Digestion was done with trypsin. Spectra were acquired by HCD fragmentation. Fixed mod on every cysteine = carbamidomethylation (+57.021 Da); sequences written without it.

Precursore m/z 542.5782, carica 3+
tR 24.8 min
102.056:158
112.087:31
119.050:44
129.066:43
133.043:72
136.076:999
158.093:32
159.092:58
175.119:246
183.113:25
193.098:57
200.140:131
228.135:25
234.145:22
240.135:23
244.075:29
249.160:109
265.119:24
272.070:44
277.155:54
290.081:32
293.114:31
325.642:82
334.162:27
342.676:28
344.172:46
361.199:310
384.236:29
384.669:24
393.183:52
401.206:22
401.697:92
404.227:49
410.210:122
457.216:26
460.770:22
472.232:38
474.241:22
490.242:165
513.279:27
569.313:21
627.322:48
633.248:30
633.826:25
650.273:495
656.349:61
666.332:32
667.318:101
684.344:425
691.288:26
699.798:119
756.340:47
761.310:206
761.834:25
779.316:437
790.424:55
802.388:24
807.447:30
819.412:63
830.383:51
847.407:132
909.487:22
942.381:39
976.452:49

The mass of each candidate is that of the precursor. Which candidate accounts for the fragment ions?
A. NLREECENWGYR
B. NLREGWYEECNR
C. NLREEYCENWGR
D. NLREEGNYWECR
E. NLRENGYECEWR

Best fit: E
Count of matched b and y ions: 6 for A, 6 for B, 6 for C, 9 for D and 17 for E.

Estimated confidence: almost certain
Peak assignments:
102.06 imm(E)
112.09 imm(R-NH3)
133.04 imm(C(cam))
136.08 imm(Y)
158.09 y1-NH3
159.09 imm(W)
175.12 y1
200.14 a2
228.14 b2
265.12 internal YE-CO
272.07 internal EC-H2O
290.08 internal EC
293.11 internal YE
325.64 y4++
334.16 b6-NH3++
342.68 b6++
344.17 y2-NH3
361.20 y2
384.24 b3
457.22 internal RENG
472.23 y3-H2O
490.24 y3
513.28 b4
627.32 b5
633.25 y4-NH3
650.27 y4
656.35 a6
666.33 b6-H2O
667.32 b6-NH3
684.34 b6
691.29 y10-NH3++
699.80 y10++
756.34 y11++
761.31 y5-H2O
779.32 y5
819.41 a7
830.38 b7-NH3
847.41 b7
942.38 y6
976.45 b8